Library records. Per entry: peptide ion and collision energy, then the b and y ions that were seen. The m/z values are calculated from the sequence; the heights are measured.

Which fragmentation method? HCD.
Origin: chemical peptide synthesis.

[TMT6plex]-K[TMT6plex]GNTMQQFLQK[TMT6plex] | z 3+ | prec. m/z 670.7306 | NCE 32
ion at 252.671, 1.0 <y2++>
ion at 294.218, 2.0 <b1++>
ion at 309.213, 1.0 <y3++>
ion at 322.728, 1.0 <b2++>
ion at 376.276, 36.0 <y1+>
ion at 379.750, 8.0 <b3++>
ion at 430.274, 21.0 <b4++>
ion at 495.794, 33.0 <b5++>
ion at 504.334, 52.0 <y2+>
ion at 559.823, 66.0 <b6++>
ion at 587.428, 3.0 <b1+>
ion at 617.418, 48.0 <y3+>
ion at 623.853, 100.0 <b7++>
ion at 697.387, 57.0 <b8++>
ion at 753.929, 28.0 <b9++>
ion at 758.492, 4.0 <b3+>
ion at 764.487, 43.0 <y4+>
ion at 817.958, 10.0 <b10++>
ion at 859.540, 4.0 <b4+>
ion at 892.545, 20.0 <y5+>
ion at 990.581, 10.0 <b5+>
ion at 1020.604, 11.0 <y6+>
ion at 1118.639, 10.0 <b6+>
ion at 1151.644, 3.0 <y7+>
ion at 1246.698, 5.0 <b7+>
ion at 1252.692, 1.0 <y8+>
ion at 1366.735, 1.0 <y9+>
ion at 1393.766, 2.0 <b8+>
ion at 1423.756, 2.0 <y10+>
ion at 1506.850, 2.0 <b9+>

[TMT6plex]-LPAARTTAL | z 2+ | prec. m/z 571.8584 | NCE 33
ion at 132.102, 2.0 <y1+>
ion at 203.139, 6.0 <y2+>
ion at 343.254, 89.0 <b1+>
ion at 369.745, 12.0 <b5++>
ion at 400.735, 3.0 <y8++>
ion at 420.269, 3.0 <b6++>
ion at 470.793, 5.0 <b7++>
ion at 506.311, 11.0 <b8++>
ion at 511.344, 3.0 <b3+>
ion at 582.381, 4.0 <b4+>
ion at 632.373, 1.0 <y6+>
ion at 703.410, 1.0 <y7+>
ion at 800.462, 100.0 <y8+>

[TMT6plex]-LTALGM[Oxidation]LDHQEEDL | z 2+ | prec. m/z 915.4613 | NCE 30
ion at 132.102, 1.0 <y1+>
ion at 247.129, 4.0 <y2+>
ion at 343.254, 27.0 <b1+>
ion at 376.171, 3.0 <y3+>
ion at 444.302, 14.0 <b2+>
ion at 505.214, 1.0 <y4+>
ion at 515.339, 21.0 <b3+>
ion at 599.329, 46.0 <b9++>
ion at 628.423, 31.0 <b4+>
ion at 633.273, 12.0 <y5+>
ion at 663.358, 86.0 <b10++>
ion at 685.445, 17.0 <b5+>
ion at 727.879, 80.0 <b11++>
ion at 770.332, 32.0 <y6+>
ion at 792.400, 56.0 <b12++>
ion at 832.480, 15.0 <b6+>
ion at 849.914, 100.0 <b13++>
ion at 885.358, 9.0 <y7+>
ion at 945.564, 10.0 <b7+>
ion at 998.443, 5.0 <y8+>
ion at 1060.591, 34.0 <b8+>
ion at 1197.650, 14.0 <b9+>
ion at 1202.499, 4.0 <y10+>
ion at 1315.583, 2.0 <y11+>
ion at 1386.621, 2.0 <y12+>
ion at 1487.668, 3.0 <y13+>

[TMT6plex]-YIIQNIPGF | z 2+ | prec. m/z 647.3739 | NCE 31
ion at 166.086, 2.0 <y1+>
ion at 223.108, 4.0 <y2+>
ion at 320.160, 67.0 <y3+>
ion at 393.234, 4.0 <b1+>
ion at 506.318, 15.0 <b2+>
ion at 619.402, 21.0 <b3+>
ion at 747.460, 27.0 <b4+>
ion at 861.503, 100.0 <b5+>
ion at 974.587, 62.0 <b6+>

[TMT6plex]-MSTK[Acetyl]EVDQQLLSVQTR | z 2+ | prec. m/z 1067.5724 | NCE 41
ion at 175.119, 97.0 <y1+>
ion at 276.167, 25.0 <y2+>
ion at 361.211, 100.0 <b1+>
ion at 404.225, 26.0 <y3+>
ion at 448.243, 73.0 <b2+>
ion at 503.294, 23.0 <y4+>
ion at 549.290, 38.0 <b3+>
ion at 590.326, 26.0 <y5+>
ion at 703.410, 20.0 <y6+>
ion at 719.396, 73.0 <b4+>
ion at 816.494, 25.0 <y7+>
ion at 848.439, 99.0 <b5+>
ion at 944.552, 11.0 <y8+>
ion at 947.507, 35.0 <b6+>
ion at 1062.534, 45.0 <b7+>
ion at 1072.611, 75.0 <y9+>
ion at 1187.638, 12.0 <y10+>
ion at 1190.592, 16.0 <b8+>
ion at 1286.706, 11.0 <y11+>
ion at 1318.651, 8.0 <b9+>

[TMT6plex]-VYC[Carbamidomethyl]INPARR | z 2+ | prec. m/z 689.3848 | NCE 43
ion at 175.119, 100.0 <y1+>
ion at 329.239, 39.0 <b1+>
ion at 492.302, 23.0 <b2+>
ion at 499.310, 4.0 <y4+>
ion at 525.269, 2.0 <y8++>
ion at 602.329, 5.0 <b8++>
ion at 652.333, 41.0 <b3+>
ion at 765.417, 16.0 <b4+>
ion at 879.460, 33.0 <b5+>
ion at 976.512, 3.0 <b6+>
ion at 1047.549, 6.0 <b7+>
ion at 1049.531, 5.0 <y8+>

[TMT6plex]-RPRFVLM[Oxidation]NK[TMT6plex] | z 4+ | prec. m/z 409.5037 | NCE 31
ion at 193.639, 7.0 <b1++>
ion at 213.813, 1.0 <b3+++>
ion at 262.836, 9.0 <b4+++>
ion at 295.859, 14.0 <b5+++>
ion at 319.181, 1.0 <y3++>
ion at 320.216, 3.0 <b3++>
ion at 333.554, 28.0 <b6+++>
ion at 376.276, 55.0 <y1+>
ion at 382.565, 33.0 <b7+++>
ion at 393.750, 100.0 <b4++>
ion at 420.580, 8.0 <b8+++>
ion at 443.285, 18.0 <b5++>
ion at 490.319, 52.0 <y2+>
ion at 499.827, 41.0 <b6++>
ion at 573.344, 21.0 <b7++>
ion at 625.368, 2.0 <y8++>
ion at 637.354, 2.0 <y3+>

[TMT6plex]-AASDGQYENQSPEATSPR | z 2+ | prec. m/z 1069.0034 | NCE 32
ion at 272.172, 16.7 <y2+>
ion at 301.207, 33.3 <b1+>
ion at 359.204, 8.3 <y3+>
ion at 372.244, 25.0 <b2+>
ion at 459.276, 16.7 <b3+>
ion at 531.289, 33.3 <y5+>
ion at 574.303, 100.0 <b4+>
ion at 757.384, 25.0 <y7+>
ion at 759.383, 25.0 <b6+>
ion at 844.416, 16.7 <y8+>
ion at 922.447, 8.3 <b7+>
ion at 1051.489, 25.0 <b8+>
ion at 1086.517, 16.7 <y10+>
ion at 1215.560, 8.3 <y11+>
ion at 1380.623, 8.3 <b11+>
ion at 1563.703, 25.0 <y14+>

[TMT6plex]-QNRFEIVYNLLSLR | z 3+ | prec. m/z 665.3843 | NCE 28
ion at 175.119, 100.0 <y1+>
ion at 452.746, 100.0 <b5++>
ion at 558.822, 50.0 <b7++>
ion at 640.353, 50.0 <b8++>
ion at 697.375, 50.0 <b9++>
ion at 753.917, 50.0 <b10++>
ion at 810.459, 50.0 <b11++>
ion at 878.509, 50.0 <y7+>

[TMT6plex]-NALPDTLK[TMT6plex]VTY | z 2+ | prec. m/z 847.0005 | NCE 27
ion at 344.213, 16.0 <b1+>
ion at 415.250, 36.0 <b2+>
ion at 528.334, 100.0 <b3+>
ion at 583.337, 1.0 <y8++>
ion at 656.405, 39.0 <b8++>
ion at 675.398, 2.0 <y10++>
ion at 705.940, 59.0 <b9++>
ion at 739.455, 8.0 <y4+>
ion at 740.414, 28.0 <b5+>
ion at 756.464, 49.0 <b10++>
ion at 841.462, 3.0 <b6+>
ion at 852.539, 3.0 <y5+>
ion at 953.587, 21.0 <y6+>
ion at 1068.614, 2.0 <y7+>
ion at 1165.667, 65.0 <y8+>
ion at 1278.751, 9.0 <y9+>
ion at 1349.788, 7.0 <y10+>